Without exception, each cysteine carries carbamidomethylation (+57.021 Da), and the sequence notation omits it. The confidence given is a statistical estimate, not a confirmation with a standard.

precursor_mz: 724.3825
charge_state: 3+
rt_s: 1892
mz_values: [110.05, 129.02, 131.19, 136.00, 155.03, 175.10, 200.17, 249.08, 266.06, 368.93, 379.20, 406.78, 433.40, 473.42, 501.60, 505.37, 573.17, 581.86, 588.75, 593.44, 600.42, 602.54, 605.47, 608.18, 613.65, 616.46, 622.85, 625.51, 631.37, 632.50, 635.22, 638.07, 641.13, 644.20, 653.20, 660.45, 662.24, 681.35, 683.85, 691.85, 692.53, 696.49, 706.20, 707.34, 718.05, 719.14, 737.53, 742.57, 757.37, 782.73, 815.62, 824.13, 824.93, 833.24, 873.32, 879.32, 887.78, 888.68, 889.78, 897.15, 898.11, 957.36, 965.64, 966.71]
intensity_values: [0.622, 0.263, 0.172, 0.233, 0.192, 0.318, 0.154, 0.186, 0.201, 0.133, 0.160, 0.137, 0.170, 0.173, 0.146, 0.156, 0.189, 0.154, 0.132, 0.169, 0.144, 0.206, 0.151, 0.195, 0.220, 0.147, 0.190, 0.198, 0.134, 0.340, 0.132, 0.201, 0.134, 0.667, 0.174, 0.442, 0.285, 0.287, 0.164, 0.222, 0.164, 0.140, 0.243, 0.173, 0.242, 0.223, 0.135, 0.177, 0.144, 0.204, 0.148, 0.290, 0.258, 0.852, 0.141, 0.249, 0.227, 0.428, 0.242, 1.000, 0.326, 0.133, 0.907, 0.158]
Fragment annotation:
- y(1) +R, 175.10
- y(4) +NKR, 573.17
- y(6)^2+ +EY, 433.40
- y(11)^2+, 718.05
- y(12)^2+ +E, 782.73
- y(13)^2+ +T, 833.24
- y(14)^2+ +Q, 897.15
- y(15)^2+ +H, 965.64
- y(15)^3+, 644.20
- b(3) +LQH, 379.20
- b(5) +QT, 608.18
- b(6) +E, 737.53
- imm H, 110.05
- imm Y, 136.00
Best match: LQHQTELTNQLEYNKRR, probability 99%
Modified residues: none; Elemental formula: C92H151N31O30; Precursor mass error: +0.6 ppm; Bond coverage: 8 of 16; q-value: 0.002; Source protein: Serine/threonine-protein kinase TAO1 (Taok1, Q5F2E8); Protein positions: 680-696; Organism: Mus musculus

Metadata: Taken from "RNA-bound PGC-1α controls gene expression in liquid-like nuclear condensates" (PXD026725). Sample species: Mus musculus. Cleaved with trypsin. Expect fragment mass errors of up to 0.5 m/z.